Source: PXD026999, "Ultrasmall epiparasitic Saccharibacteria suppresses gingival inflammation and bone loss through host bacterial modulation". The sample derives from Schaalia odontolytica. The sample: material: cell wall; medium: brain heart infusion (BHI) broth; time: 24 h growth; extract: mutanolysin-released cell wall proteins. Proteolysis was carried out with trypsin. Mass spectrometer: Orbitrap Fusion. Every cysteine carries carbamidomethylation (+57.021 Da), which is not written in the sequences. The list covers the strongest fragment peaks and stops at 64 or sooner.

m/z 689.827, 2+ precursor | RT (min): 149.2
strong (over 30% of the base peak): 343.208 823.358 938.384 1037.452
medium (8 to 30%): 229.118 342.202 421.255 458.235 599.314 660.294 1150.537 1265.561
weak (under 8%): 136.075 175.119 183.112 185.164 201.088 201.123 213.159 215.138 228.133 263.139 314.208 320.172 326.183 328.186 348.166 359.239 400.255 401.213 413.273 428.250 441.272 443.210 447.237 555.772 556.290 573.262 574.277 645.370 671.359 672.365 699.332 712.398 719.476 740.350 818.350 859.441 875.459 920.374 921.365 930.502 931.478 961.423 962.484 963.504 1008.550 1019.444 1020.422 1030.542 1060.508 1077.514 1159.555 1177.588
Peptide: IDIVDYSDDPAR, 99%
Chemical formula: C59H91N15O23 | Theoretical neutral mass: 1377.6412 Da | Share of listed intensity explained: 76% | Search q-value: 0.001 | Protein: Transcription termination/antitermination protein NusA (nusA, A0A2I1HZZ4) | Species: Schaalia odontolytica | Measured neutral mass: 1377.639 Da | Stretches of unproven order: P10-A11
Peaks accounted for: 175.119 (y1 +R), 343.208 (y3 +PA), 458.235 (y4 +D), 573.262 (y5 +D), 660.294 (y6 +S), 823.358 (y7 +Y), 938.384 (y8 +D), 1037.452 (y9 +V), 1150.537 (y10 +I), 1265.561 (y11 +D), 229.118 (b2 +ID), 342.202 (b3 +I), 441.272 (b4 +V), 326.183 (y3-NH3), 920.374 (y8-H2O), 921.365 (y8-NH3), 1019.444 (y9-H2O), 1020.422 (y9-NH3), 201.123 (a2), 314.208 (a3), 413.273 (a4), 185.164 (internal-IV-CO), 213.159 (internal-IV), 328.186 (internal-DIV), 443.210 (internal-DIVD), 136.075 (imm Y)